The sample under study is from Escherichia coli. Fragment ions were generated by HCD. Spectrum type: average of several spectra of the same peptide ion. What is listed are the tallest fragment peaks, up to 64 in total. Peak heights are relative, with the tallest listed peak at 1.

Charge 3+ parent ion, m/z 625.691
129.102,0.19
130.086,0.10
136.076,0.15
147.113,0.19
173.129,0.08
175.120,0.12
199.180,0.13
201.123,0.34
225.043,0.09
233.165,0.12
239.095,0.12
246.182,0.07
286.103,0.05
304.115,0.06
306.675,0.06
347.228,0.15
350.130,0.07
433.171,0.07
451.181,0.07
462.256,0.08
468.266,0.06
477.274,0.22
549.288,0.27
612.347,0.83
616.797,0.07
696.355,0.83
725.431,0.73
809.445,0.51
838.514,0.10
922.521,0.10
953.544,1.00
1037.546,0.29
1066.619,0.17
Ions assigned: 147.113 (y(1)) | 246.182 (y(2)) | 347.228 (y(3)) | 462.256 (y(4)) | 549.288 (y(5)) | 696.355 (y(6)) | 809.445 (y(7)) | 922.521 (y(8)) | 1037.546 (y(9)) | 612.347 (b(5)) | 306.675 (b(5)++) | 725.431 (b(6)) | 838.514 (b(7)) | 953.544 (b(8)) | 477.274 (b(8)++) | 1066.619 (b(9)) | 129.102 (y(1)-H2O) | 130.086 (y(1)-NH3) | 468.266 (b(8)-H2O++) | 173.129 (int(TV-CO)) | 201.123 (int(TV)) | 286.103 (int(SDT-H2O)) | 304.115 (int(SDT)) | 350.130 (int(FSD)) | 451.181 (int(FSDT))
Best match: QRVLDIIDILFSDTVK
Confidence: 99%
Mods: none | Chemical formula: C85H143N21O26 | Theoretical neutral mass: 1874.0513 Da | Share of listed intensity explained: 88% | Cleavages seen: 11 of 15 | From protein: Polyphosphate kinase (ppk, P0A7B1) | Organism: Escherichia coli | Residues the ladder does not order: Q1-D5